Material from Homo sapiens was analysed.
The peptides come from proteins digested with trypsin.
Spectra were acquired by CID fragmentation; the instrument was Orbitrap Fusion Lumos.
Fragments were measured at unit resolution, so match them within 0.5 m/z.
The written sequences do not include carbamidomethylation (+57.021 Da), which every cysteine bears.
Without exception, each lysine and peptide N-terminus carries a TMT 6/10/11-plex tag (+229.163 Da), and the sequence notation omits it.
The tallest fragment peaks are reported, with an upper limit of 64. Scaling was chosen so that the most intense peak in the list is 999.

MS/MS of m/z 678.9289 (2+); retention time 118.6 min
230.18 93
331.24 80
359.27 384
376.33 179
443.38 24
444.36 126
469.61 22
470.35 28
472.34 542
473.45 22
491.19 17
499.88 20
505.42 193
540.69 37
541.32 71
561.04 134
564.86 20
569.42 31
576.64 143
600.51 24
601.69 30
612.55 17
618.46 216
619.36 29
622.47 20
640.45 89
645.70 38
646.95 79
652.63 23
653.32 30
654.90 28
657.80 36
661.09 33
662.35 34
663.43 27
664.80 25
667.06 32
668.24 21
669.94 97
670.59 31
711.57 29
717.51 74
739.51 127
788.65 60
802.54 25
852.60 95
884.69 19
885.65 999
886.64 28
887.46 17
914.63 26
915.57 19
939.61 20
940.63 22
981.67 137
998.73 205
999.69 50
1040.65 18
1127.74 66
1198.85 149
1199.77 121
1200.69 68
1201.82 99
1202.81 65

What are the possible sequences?
ELPAVLEK
Posterior probability: 0.99

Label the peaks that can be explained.
a1 = 331.24, b1 = 359.27, y1 = 376.33, y6 2+ = 443.38, a2 = 444.36, b2 = 472.34, b2 iso1 = 473.45, y7 2+ = 499.88, y2 = 505.42, a3 = 541.32, b3 = 569.42, y3-H2O = 600.51, y3 = 618.46, y3 iso1 = 619.36, b4-H2O = 622.47, b4 = 640.45, precursor-H2O 2+ = 669.94, a5 = 711.57, y4 = 717.51, b5 = 739.51, y5 = 788.65, b6 = 852.60, y6 = 885.65, y6 iso1 = 886.64, b7 = 981.67, y7 = 998.73, y7 iso1 = 999.69

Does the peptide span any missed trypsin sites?
There are none.

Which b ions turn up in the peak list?
b1, b2, b3, b4, b5, b6 and b7.

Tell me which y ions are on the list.
y1, y2, y3, y4, y5, y6 and y7.

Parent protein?
Ribitol-5-phosphate xylosyltransferase 1 (RXYLT1, Q9Y2B1), residues 391 to 398.